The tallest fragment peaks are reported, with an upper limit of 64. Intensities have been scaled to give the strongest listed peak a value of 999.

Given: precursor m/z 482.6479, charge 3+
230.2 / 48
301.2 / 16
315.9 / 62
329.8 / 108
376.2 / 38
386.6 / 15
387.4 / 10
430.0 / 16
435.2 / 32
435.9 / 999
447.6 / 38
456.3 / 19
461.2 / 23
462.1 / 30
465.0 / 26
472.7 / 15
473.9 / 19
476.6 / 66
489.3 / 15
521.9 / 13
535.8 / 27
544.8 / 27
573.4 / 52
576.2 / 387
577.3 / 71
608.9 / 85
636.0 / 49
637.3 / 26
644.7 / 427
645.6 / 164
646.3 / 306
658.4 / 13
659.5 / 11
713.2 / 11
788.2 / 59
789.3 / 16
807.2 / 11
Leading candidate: [TMT6plex]-AK[TMT6plex]PDSLK[TMT6plex]
Match confidence: 0.98
PTMs: a TMT 6/10/11-plex tag on the N-terminus, a TMT 6/10/11-plex tag on K2 and a TMT 6/10/11-plex tag on K7; Elemental formula: C57[13C]12H119N12[15N]3O17; Precursor error: -0.2 ppm; Intensity explained: 54%; Bonds covered: 4 of 6; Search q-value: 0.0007; Protein match: Shootin-1 (Shtn1, Q8K2Q9); Position in protein: 434-440; Protein's organism: Mus musculus; Order not shown by the fragments: P3-D4, S5-L6
Peaks accounted for:
376.2 y1 +K[TMT6plex]
576.2 y3 +SL
788.2 y5 +PD
573.4 y6^2 +K[TMT6plex]
329.8 b2^2 +[TMT6plex]-AK[TMT6plex]
435.9 b4^2 +PD
535.8 b6^2 +SL
476.6 prec-H2O^3
577.3 y3 isotope
789.3 y5 isotope

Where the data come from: The sample is from Mus musculus. The digesting enzyme was trypsin. MS/MS fragmentation: CID. Expect fragment mass errors of up to 0.5 m/z.